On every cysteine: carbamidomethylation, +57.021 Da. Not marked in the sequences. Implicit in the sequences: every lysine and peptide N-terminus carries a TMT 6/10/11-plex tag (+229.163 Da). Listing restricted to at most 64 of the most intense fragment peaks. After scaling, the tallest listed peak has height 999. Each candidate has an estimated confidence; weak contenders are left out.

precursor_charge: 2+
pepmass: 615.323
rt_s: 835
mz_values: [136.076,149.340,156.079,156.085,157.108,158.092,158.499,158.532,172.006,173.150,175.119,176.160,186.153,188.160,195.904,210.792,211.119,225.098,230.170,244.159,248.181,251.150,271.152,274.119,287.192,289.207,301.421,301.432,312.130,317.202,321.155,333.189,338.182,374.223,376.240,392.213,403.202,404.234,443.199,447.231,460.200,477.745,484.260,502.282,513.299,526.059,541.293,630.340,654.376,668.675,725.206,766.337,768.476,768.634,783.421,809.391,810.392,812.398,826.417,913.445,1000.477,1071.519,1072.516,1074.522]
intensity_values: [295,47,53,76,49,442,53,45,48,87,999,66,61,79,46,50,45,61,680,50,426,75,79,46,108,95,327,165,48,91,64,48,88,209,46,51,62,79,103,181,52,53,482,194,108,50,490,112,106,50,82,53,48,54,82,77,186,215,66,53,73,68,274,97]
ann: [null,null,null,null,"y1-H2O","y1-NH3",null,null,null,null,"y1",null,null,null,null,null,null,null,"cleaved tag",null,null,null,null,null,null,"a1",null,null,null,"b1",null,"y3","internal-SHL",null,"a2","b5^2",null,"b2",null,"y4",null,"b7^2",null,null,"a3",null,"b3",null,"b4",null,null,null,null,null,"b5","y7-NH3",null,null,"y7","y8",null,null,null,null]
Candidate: SSHLENGTR
Chance of being right: 0.90
PTMs: only the fixed ones
Chemical formula: C47[13C]4H85N16[15N]O18
Theoretical neutral mass: 1228.6363 Da
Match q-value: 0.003
Source protein: Dedicator of cytokinesis protein 4 (Dock4, P59764)
Organism: Mus musculus
Observed mass: 1228.631 Da
Order taken from the database: none

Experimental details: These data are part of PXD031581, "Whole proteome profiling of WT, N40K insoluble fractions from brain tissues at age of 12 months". Sample source (organism): Mus musculus. Enzyme: trypsin. Fragment spectra were generated by HCD and measured on Q Exactive HF.